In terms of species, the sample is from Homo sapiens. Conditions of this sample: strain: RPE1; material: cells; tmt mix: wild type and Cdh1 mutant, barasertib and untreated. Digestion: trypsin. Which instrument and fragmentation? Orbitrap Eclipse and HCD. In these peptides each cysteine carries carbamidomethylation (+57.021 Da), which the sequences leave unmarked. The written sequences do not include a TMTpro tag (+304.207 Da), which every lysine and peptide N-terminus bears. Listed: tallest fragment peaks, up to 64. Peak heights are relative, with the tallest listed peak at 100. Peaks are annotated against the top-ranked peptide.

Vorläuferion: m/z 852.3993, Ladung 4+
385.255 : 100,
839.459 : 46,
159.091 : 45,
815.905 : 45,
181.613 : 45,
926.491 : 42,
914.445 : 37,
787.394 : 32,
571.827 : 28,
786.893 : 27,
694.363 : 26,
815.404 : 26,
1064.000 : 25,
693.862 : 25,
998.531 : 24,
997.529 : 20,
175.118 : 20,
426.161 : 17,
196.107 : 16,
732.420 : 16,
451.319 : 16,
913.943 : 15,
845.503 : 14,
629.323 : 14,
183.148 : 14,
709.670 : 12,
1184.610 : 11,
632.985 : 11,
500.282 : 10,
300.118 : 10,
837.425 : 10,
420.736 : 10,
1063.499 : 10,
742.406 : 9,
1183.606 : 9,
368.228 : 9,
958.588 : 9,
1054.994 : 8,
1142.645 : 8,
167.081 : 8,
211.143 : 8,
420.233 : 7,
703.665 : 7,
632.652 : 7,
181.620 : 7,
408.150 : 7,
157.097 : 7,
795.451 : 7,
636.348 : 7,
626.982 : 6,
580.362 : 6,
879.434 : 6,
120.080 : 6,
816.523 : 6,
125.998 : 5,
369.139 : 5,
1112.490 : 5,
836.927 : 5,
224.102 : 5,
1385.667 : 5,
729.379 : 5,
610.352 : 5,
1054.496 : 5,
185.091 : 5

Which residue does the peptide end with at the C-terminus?
Arginine, symbol R.

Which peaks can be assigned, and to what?
175.118 y1 +R | 385.255 y3 +PL | 500.282 y4 +D | 629.323 y5 +E | 742.406 y6 +L | 839.459 y7 +P | 420.233 y7(2+) | 926.491 y8 +S | 997.529 y9 +A | 1183.606 y10 +W | 1385.667 y12 +SD | 816.523 b4 | 1142.645 b8 | 571.827 b8(2+) | 636.348 b9(2+) +E | 693.862 b10(2+) +D | 729.379 b11(2+) +A | 786.893 b12(2+) +D | 815.404 b13(2+) +G | 879.434 b15(2+) +AG | 1112.490 b19(2+) | 368.228 y3-NH3 | 913.943 b16-H3PO4(2+) | 1063.499 b19-H3PO4(2+) | 157.097 internal PS-CO | 167.081 internal PS-H2O | 183.148 internal PL-CO | 185.091 internal PS | 211.143 internal PL | 300.118 internal PSD | 159.091 W immonium | 694.363 b10(2+) 13C | 787.394 b12(2+) 13C | 815.905 b13(2+) 13C | 998.531 y9 13C | 1184.610 y10 13C

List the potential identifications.
  LRLEGPGDEDADGAGS(+79.97)PSDWASPLEDPLR, probability 0.99
Further peaks fit a co-eluting peptide: VNVDIINFGEEEVNTEK (3+), giving 451.319 y1 | 580.362 y2 | 732.420 b4 | 795.451 y4 | 845.503 b5 | 958.588 b6